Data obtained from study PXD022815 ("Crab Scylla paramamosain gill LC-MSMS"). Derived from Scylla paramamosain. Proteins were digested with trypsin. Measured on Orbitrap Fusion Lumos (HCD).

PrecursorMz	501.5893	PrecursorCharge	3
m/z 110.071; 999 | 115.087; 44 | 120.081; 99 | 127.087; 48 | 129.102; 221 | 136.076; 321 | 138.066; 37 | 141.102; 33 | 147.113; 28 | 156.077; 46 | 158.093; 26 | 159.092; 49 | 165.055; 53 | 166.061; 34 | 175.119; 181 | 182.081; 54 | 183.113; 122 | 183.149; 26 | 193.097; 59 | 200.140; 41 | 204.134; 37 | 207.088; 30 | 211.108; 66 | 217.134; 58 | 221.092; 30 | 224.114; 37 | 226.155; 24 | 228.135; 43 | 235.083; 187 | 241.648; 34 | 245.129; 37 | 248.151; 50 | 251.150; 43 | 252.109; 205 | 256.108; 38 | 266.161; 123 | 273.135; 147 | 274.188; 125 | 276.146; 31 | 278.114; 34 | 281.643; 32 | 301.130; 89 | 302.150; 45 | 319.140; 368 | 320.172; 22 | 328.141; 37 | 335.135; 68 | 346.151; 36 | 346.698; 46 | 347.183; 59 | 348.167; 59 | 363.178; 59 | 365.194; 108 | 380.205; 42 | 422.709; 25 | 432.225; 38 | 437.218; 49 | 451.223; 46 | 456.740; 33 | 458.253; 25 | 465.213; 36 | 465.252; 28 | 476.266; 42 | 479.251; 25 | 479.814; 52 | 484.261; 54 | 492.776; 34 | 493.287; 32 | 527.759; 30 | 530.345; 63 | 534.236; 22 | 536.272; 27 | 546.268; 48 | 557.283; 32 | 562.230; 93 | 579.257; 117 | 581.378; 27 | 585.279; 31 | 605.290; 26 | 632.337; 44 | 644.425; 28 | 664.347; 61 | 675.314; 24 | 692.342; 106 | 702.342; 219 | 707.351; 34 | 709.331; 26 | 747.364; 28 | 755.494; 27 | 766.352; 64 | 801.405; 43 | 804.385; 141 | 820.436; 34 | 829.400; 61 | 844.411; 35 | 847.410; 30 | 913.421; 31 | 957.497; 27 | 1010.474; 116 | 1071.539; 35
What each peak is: 182.081 (y1 +Y), 319.140 (y2 +H), 432.225 (y3 +I), 546.268 (y4 +N), 709.331 (y5 +Y), 766.352 (y6 +G), 913.421 (y7 +F), 1010.474 (y8 +P), 228.135 (b2 +LN), 365.194 (b3 +H), 493.287 (b4 +K), 957.497 (b8), 479.251 (b8^2), 1071.539 (b9 +N), 536.272 (b9^2), 301.130 (y2-H2O), 211.108 (b2-NH3), 347.183 (b3-H2O), 348.167 (b3-NH3), 476.266 (b4-NH3), 527.759 (b9-NH3^2), 200.140 (a2), 302.150 (PFG internal), 335.135 (GYN internal), 380.205 (NHK internal), 465.213 (PFGY internal), 579.257 (PFGYN internal), 692.342 (PFGYNI internal), 110.071 (immonium H), 120.081 (immonium F), 136.076 (immonium Y)
Leading candidate: LNHKPFGYNIHY (confident)
Modified residues: none
Theoretical neutral mass: 1501.7466 Da
Precursor error: -0.4 ppm
Matched intensity: 45%
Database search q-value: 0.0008
Neutral mass: 1501.746 Da
Peptide ends: one end was not made by the enzyme
Order taken from the database: L1-N2